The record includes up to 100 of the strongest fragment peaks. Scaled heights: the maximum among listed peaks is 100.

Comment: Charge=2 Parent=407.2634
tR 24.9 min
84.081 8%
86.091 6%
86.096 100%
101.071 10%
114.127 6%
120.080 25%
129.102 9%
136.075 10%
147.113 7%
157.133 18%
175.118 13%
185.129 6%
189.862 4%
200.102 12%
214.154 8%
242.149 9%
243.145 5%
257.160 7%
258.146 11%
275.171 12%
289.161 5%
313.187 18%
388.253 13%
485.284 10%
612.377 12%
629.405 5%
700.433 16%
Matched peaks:
147.11  y1 +K
275.17  y2 +Q
388.25  y3 +L
629.41  y5 +QI
700.43  y6 +A
185.13  b2 +IA
313.19  b3 +Q
129.10  y1-18
257.16  y2-18
258.15  y2-17
612.38  y5-17
157.13  a2
200.10  internal AQ
214.15  internal QI-28
242.15  internal QI
84.08  K-17 immonium
86.10  L/I immonium
101.07  Q immonium
Top hit: IAQILQK
Assignment confidence: very strong
Other candidates: none in contention
Modifications: none; Chemical formula: C37H68N10O10; Calculated monoisotopic mass: 812.5120 Da; Precursor error: +0.3 ppm; Matched intensity: 77%; Cleavages seen: 6 of 6; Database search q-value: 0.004; Order not shown by the fragments: none

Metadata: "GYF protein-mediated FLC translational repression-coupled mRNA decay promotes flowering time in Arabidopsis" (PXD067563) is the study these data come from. Taxon: Arabidopsis thaliana. Sample details: material: seedlings; time: 1 week old; genotype: wild type; treatment: GFP-Trap pull-down; extract: GFP-Trap immunoprecipitate, on-bead digest. For digestion, trypsin was used. Spectra from Orbitrap Eclipse, fragmentation method HCD.